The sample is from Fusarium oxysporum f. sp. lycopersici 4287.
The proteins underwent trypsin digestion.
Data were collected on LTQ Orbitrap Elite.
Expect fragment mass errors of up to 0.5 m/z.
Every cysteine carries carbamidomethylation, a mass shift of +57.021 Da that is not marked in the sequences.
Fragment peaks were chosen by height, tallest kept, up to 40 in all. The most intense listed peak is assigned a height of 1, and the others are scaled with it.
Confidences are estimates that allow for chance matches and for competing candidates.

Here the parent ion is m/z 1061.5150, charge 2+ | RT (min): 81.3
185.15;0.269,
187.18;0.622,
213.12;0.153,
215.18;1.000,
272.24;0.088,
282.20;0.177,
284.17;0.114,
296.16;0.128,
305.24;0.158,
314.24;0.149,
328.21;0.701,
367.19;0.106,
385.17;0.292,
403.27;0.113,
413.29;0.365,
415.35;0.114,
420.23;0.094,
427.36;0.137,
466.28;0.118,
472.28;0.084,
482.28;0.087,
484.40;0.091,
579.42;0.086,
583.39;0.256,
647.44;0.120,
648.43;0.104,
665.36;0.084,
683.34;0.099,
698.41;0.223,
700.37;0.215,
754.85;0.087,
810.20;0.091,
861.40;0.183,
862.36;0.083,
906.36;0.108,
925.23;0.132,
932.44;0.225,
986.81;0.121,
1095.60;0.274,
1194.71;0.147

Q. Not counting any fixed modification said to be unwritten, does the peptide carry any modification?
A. Nope.

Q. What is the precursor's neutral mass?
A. Neutral mass = 2 × (m/z − 1.00728) = 2121.015 Da.

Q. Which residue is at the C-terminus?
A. K, lysine.

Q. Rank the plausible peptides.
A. TILVSTPSEVYAYDYDASK
Probability correct: 99%

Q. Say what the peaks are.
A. b2 = 215.18; b3 = 328.21; a2 = 187.18; y9 = 1095.60; y5 = 583.39; y8 = 932.44; y6 = 698.41; y7 = 861.40; y3 = 305.24; y10 = 1194.71; b4 = 427.36; y4-NH3 = 403.27; y4 = 420.23; y7 isotope = 862.36

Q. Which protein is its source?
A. Pyrroloquinoline quinone-dependent pyranose dehydrogenase beta-propeller domain-containing protein (FOXG_13063, A0A0J9VTP9), residues 109 to 127.

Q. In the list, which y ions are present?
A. y3, y4, y5, y6, y7, y8, y9 and y10.